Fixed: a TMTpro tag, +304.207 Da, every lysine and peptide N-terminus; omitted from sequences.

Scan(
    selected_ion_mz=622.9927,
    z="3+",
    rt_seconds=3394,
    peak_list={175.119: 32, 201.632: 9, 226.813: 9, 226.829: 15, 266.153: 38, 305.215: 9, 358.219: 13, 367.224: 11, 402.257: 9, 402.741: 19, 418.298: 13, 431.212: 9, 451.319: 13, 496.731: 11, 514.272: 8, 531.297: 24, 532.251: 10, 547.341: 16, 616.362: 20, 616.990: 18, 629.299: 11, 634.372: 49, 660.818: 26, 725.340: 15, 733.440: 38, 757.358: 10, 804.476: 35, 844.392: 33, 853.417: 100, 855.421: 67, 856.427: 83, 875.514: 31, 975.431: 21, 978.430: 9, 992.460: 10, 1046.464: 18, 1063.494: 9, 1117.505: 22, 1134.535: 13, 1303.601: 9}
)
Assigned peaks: 175.12 is y1 +R, 402.26 is y3 +AR, 201.63 is y3^2, 531.30 is y4 +E, 266.15 is y4^2, 431.21 is y7^2 +SQD, 992.46 is y8 +M, 496.73 is y8^2, 1063.49 is y9 +A, 532.25 is y9^2, 1134.54 is y10 +A, 660.82 is y12^2 +SV, 725.34 is y13^2 +E, 418.30 is b1 +L, 547.34 is b2 +E, 634.37 is b3 +S, 733.44 is b4 +V, 804.48 is b5 +A, 875.51 is b6 +A, 514.27 is y4-NH3, 629.30 is y5-NH3, 757.36 is y6-NH3, 844.39 is y7-NH3, 975.43 is y8-NH3, 1046.46 is y9-NH3, 1117.51 is y10-NH3, 1303.60 is y12-NH3, 616.36 is b3-H2O, 616.99 is precursor-H2O^3, 305.22 is tag ion
What it could be:
#1 LESVAAMSQDEARR, 99%
Modified residues: only the fixed ones
Chemical formula: C70[13C]7H132N22[15N]2O27S
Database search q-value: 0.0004
Source protein: Ribonuclease Y 1 (rny1, Q6MNQ3)
Protein positions: 145-158
Species: Bdellovibrio bacteriovorus
Residues the ladder does not order: S8-D10, A12-R13

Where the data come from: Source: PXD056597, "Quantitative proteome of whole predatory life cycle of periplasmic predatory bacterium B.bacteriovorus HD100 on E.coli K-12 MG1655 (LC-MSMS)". The biological source of the sample is Bdellovibrio bacteriovorus HD100. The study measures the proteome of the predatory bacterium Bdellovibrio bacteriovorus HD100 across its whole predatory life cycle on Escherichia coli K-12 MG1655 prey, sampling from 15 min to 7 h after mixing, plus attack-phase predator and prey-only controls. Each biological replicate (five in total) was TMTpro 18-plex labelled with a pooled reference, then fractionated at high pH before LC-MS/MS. Conditions of this sample: strain: HD100 and K-12 MG1655; material: cell pellet; genotype: wild type; medium: Ca/HEPES buffer. Proteins were subjected to digestion with trypsin. Measured on Orbitrap Fusion Lumos.